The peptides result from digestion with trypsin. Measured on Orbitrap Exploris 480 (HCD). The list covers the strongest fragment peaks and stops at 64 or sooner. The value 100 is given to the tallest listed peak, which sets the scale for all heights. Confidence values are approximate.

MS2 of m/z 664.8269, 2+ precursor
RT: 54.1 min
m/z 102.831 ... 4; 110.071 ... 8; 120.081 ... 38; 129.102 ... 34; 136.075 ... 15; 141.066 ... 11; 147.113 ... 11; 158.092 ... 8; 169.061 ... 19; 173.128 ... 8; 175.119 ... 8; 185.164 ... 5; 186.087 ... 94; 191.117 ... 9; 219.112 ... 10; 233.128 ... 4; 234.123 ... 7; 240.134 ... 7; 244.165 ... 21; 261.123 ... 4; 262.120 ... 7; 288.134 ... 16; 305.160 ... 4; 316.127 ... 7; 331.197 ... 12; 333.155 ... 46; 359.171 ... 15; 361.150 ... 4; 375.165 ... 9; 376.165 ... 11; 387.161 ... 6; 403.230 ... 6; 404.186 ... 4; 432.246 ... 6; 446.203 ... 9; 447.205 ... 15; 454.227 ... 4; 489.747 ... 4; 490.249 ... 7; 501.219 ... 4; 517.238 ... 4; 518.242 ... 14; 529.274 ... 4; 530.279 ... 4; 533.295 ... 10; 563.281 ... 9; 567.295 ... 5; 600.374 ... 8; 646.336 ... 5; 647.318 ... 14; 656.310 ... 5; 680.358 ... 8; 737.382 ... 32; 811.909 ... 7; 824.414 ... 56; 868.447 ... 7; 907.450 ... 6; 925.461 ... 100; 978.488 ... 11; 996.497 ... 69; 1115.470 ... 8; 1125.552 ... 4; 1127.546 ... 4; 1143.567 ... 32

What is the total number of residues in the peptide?
13 residues long.

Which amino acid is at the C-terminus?
Lysine [K].

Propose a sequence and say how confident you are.
ANFATSGFTTSPK - firm

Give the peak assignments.
immonium F 120.081 | y1-18 129.102 | y1 147.113 | a2 158.092 | b2-17 169.061 | b2 186.087 | FA-28 internal 191.117 | FA internal 219.112 | NF-28 internal 234.123 | y2 244.165 | NF internal 262.120 | a3 305.160 | b3-17 316.127 | y3 331.197 | b3 333.155 | y4 432.246 | y9-18(2+) 454.227 | y10-18(2+) 489.747 | y5 533.295 | y11-18(2+) 563.281 | prec-17(2+) 656.310 | y6 680.358 | y7 737.382 | y8 824.414 | y9-18 907.450 | y9 925.461 | y10-18 978.488 | y10 996.497 | y11-18 1125.552 | y11 1143.567

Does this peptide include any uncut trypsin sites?
The peptide contains none.

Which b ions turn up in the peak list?
b2 and b3.